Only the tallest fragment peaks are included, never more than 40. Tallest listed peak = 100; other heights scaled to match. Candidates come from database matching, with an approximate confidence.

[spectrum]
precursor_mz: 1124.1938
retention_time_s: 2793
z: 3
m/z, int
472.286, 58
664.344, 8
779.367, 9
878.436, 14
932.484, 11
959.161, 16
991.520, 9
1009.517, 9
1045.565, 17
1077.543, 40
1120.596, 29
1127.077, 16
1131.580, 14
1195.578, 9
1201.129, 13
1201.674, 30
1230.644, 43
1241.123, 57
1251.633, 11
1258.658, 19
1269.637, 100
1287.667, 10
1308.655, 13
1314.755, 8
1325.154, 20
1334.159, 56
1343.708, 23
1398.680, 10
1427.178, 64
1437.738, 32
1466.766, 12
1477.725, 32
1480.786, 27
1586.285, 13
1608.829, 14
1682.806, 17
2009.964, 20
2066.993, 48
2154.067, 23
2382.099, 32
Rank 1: AESETGEEGPMVTESDIQHIVS[Formyl]SWTGIPVEK - 15%; AESETGEEGPMVTESDIQHIVSS[Formyl]WTGIPVEK - 15%; AESETGEEGPMVTESDIQHIVSSWT[Formyl]GIPVEK - 10%; something else - 60%
Positional isomers that this scan does not fully resolve.
Measured neutral mass: 3369.560 Da
Peak identities for the leading candidate:
y4	472.286
y19^2	1077.543
y20^2	1127.077
y10	1131.580
y11	1230.644
y22^2	1241.123
y23^2	1269.637
y24-H2O^2	1325.154
y24^2	1334.159
y12	1343.708
y25^2	1398.680
y26^2	1427.178
y27^2	1477.725
y13	1480.786
y14	1608.829
y19	2154.067

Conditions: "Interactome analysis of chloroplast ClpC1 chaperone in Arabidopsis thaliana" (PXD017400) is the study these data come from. The biological material was derived from Arabidopsis thaliana. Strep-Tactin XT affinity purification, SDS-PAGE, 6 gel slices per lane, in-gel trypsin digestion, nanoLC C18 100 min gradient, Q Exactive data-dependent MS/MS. Digestion: trypsin. MS used: Q Exactive.